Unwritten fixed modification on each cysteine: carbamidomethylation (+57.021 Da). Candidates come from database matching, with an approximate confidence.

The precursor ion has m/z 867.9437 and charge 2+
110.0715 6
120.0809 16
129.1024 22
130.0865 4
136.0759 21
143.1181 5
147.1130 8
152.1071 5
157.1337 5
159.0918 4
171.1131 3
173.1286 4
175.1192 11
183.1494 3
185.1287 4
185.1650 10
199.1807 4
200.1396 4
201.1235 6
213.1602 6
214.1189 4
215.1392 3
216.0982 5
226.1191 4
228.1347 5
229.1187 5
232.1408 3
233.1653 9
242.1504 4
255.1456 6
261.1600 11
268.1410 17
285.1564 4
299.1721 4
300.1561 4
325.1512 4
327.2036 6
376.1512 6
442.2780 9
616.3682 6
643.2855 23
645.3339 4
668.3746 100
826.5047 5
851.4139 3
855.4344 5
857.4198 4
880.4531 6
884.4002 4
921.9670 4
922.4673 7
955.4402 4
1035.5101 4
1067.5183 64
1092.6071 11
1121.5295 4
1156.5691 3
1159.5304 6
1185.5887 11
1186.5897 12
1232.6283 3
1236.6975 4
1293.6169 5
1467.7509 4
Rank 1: [-17.0265]-QRPYDIVPDPEVAPR [90%]
Elemental formula: C78H119N21O24 | Theoretical neutral mass: 1733.8737 Da | Bonds covered: 6 of 14 | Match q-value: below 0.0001 | Neutral mass: 1733.873 Da | Order not shown by the fragments: Q1-R2, P3-D5, I6-V7, P8-D9, P10-E11, V12-P14
What each peak is:
110.0715 6 unassigned
120.0809 16 unassigned
129.1024 22 unassigned
130.0865 4 unassigned
136.0759 21 Imm-Y
143.1181 5 int VA-CO
147.1130 8 unassigned
152.1071 5 unassigned
157.1337 5 unassigned
159.0918 4 unassigned
171.1131 3 int VA
173.1286 4 unassigned
175.1192 11 y1
183.1494 3 unassigned
185.1287 4 unassigned
185.1650 10 int IV-CO
199.1807 4 unassigned
200.1396 4 unassigned
201.1235 6 int DI-CO
213.1602 6 int IV
214.1189 4 unassigned
215.1392 3 unassigned
216.0982 5 unassigned
226.1191 4 unassigned
228.1347 5 unassigned
229.1187 5 int DI
232.1408 3 unassigned
233.1653 9 unassigned
242.1504 4 unassigned
255.1456 6 y2-NH3
261.1600 11 unassigned
268.1410 17 b2
285.1564 4 unassigned
299.1721 4 unassigned
300.1561 4 int EVA
325.1512 4 unassigned
327.2036 6 unassigned
376.1512 6 int PYD
442.2780 9 y4
616.3682 6 unassigned
643.2855 23 b5
645.3339 4 unassigned
668.3746 100 y6
826.5047 5 unassigned
851.4139 3 unassigned
855.4344 5 b7
857.4198 4 unassigned
880.4531 6 y8
884.4002 4 unassigned
921.9670 4 unassigned
922.4673 7 unassigned
955.4402 4 unassigned
1035.5101 4 unassigned
1067.5183 64 b9
1092.6071 11 y10
1121.5295 4 unassigned
1156.5691 3 unassigned
1159.5304 6 unassigned
1185.5887 11 unassigned
1186.5897 12 unassigned
1232.6283 3 unassigned
1236.6975 4 unassigned
1293.6169 5 b11
1467.7509 4 y13

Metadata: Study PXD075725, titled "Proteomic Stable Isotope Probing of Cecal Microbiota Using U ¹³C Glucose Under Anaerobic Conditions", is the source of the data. Conditions of this sample: organism: mouse cecal microbiota; treatment: 100% U-13C glucose labelling; medium: deoxygenated M9 medium with 0.3 g/L sodium thioglycolate; setting: anaerobic incubation. The protease here was trypsin. Acquisition details: instrument Orbitrap Fusion Lumos, fragmentation HCD.